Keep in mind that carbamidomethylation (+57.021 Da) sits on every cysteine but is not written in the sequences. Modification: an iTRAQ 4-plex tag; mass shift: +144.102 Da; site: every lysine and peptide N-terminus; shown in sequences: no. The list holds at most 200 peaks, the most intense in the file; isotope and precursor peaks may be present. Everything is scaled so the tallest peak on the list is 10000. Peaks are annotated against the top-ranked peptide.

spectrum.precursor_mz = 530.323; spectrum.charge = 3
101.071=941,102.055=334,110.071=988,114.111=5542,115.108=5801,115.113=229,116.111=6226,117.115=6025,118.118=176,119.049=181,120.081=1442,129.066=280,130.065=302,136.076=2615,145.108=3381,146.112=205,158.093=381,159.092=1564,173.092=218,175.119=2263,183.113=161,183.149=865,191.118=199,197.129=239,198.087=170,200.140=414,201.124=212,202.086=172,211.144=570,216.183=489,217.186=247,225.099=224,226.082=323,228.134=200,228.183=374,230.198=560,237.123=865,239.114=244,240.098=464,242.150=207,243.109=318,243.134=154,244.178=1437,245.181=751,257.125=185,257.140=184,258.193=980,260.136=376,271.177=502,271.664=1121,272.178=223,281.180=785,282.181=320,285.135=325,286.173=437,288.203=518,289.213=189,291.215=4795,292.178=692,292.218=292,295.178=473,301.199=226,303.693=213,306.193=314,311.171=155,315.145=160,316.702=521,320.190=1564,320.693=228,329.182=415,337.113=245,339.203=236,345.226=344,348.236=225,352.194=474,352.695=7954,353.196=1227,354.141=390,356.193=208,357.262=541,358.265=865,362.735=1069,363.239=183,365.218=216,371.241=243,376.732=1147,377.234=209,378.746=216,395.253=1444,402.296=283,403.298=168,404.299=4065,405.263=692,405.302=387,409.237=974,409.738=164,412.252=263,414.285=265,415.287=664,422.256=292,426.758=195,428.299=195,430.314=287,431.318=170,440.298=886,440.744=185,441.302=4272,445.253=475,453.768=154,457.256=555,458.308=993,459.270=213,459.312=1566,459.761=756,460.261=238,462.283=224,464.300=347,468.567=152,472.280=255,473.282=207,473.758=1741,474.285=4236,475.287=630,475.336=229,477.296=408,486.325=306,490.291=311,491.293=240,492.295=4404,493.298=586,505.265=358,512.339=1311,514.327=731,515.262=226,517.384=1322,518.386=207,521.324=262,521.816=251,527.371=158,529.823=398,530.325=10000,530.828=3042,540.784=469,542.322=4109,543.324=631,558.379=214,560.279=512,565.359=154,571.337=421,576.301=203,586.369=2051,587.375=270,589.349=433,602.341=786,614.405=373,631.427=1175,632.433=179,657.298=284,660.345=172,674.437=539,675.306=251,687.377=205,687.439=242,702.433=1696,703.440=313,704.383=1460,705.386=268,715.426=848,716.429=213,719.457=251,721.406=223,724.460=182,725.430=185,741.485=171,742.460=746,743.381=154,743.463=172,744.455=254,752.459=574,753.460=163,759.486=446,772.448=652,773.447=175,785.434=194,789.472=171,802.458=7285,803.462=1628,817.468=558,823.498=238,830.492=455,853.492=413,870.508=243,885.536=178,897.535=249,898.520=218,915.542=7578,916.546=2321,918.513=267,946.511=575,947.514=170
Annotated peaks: 530.325: p+++ | 116.111: reporter | 117.115: reporter | 115.108: reporter | 114.111: reporter | 291.215: y1 | 492.295: b3 | 474.285: b3-H2O | 404.299: y2 | 145.108: tag ion | 702.433: b5 | 120.081: imm. F | 517.384: y3 | 631.427: y4 | 101.071: imm. Q | 742.460: y5-NH3 | 292.178: b1 | 405.263: b2 | 475.287: b3-H2O isotope | 493.298: b3 isotope | 674.437: a5 | 830.492: b6 | 759.486: y5 | 589.349: b4 | 571.337: b4-H2O | 405.302: y2 isotope | 614.405: y4-NH3 | 464.300: a3 | 703.440: b5 isotope | 292.218: y1 isotope | 339.203: int PLQ | 115.113: reporter | 356.193: int QNL | 518.386: y3 isotope | 146.112: tag ion isotope | 632.433: y4 isotope | 118.118: reporter isotope | 743.463: y5-NH3 isotope
Likeliest peptide: FLSPLQQNLLK (0.90)
Modified residues: only the fixed ones | Intensity explained: 39% | Backbone bonds with an ion: 10 of 10 | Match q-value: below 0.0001 | Organism: Mus musculus | Precursor neutral mass: 1587.947 Da

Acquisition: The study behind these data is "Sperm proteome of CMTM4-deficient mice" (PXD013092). Sampled organism(s): Mus musculus. Sample conditions: material: sperm; itraq mix: Cmtm4 knockout and wild type. Digestion: trypsin. The mass spectrometer used for acquisition was Q Exactive.